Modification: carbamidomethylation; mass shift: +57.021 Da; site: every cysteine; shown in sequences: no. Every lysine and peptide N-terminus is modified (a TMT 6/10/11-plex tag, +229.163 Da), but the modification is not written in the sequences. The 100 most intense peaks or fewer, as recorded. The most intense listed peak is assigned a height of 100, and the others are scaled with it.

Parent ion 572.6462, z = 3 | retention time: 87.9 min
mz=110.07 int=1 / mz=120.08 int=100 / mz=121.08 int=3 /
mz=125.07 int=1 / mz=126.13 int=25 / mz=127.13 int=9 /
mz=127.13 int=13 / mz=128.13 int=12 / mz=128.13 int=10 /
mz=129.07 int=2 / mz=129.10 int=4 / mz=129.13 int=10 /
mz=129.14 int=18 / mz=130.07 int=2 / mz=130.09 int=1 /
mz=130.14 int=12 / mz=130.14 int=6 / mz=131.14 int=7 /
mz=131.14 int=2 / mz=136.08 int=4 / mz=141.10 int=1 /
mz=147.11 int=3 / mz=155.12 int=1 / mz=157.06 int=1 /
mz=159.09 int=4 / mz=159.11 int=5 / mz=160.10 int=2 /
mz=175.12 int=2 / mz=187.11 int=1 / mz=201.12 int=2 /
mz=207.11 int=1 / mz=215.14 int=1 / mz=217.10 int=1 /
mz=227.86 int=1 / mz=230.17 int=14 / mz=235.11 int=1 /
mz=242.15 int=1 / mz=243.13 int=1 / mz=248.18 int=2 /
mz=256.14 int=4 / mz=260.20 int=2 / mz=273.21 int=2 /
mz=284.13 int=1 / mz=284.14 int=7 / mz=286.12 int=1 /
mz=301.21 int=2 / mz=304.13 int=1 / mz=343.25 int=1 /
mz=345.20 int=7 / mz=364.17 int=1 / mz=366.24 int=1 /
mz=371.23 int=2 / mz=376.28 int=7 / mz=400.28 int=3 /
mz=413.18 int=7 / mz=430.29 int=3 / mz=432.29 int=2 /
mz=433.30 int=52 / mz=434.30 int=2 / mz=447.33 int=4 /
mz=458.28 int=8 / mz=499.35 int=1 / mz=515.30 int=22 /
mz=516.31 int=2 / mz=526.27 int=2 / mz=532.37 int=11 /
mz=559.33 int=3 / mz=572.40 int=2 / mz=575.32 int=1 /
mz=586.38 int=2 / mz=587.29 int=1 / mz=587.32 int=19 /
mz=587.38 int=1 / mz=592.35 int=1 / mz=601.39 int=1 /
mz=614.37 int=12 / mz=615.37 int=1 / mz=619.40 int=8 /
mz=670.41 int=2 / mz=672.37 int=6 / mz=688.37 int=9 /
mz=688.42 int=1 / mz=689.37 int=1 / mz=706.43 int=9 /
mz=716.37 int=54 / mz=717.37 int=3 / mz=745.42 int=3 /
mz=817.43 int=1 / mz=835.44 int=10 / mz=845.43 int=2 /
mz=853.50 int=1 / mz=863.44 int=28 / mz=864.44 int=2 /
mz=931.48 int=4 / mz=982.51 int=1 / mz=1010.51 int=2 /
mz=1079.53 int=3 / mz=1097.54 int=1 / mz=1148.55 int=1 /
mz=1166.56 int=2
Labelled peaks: 120.08 = imm. F | 716.37 = b4 | 433.30 = y2 | 863.44 = b5 | 126.13 = reporter | 587.32 = b3 | 129.14 = reporter | 230.17 = whole tag | 127.13 = reporter | 128.13 = reporter | 130.14 = reporter | 532.37 = y3 | 129.13 = reporter | 128.13 = reporter | 835.44 = a5 | 706.43 = y5 | 127.13 = reporter | 688.37 = a4 | 619.40 = y4 | 458.28 = b2 | 131.14 = reporter | 345.20 = b1 | 376.28 = y1 | 130.14 = reporter | 159.11 = internal-SV-28 | 559.33 = a3 | 717.37 = b4 iso1 | 1079.53 = b7-18 | 430.29 = a2 | 121.08 = imm. F iso1 | 1166.56 = b8-18 | 864.44 = b5 iso1 | 434.30 = y2 iso1 | 131.14 = reporter | 845.43 = b5-18 | 1010.51 = b6 | 853.50 = y6 | 217.10 = internal-FS-18 | 187.11 = internal-SV | 982.51 = a6 | 689.37 = a4 iso1 | 1097.54 = b7 | 207.11 = internal-FS-28 | 243.13 = internal-LE | 235.11 = internal-FS | 688.42 = y5-18 | 601.39 = y4-18 | 215.14 = internal-LE-28
Proposed peptide: DLEEFFSSVGK [99%]
PTMs: only the fixed ones
Theoretical neutral mass: 1714.9183 Da
Mass error: -0.9 ppm
Explained intensity: 78%
Bonds covered: 10 of 10
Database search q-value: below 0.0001
Precursor neutral mass: 1714.917 Da
Residues whose order the peaks leave open: none

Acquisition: The sample material stems from Drosophila melanogaster. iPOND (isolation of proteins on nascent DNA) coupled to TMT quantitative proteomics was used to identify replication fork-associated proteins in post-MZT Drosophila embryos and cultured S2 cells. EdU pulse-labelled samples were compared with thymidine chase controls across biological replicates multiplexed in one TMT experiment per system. Sample details: extract: iPOND streptavidin pull-down of EdU-labelled nascent chromatin; multiplexed conditions: EdU pulse and thymidine chase replicates. The digestion used trypsin. Fragmentation = HCD.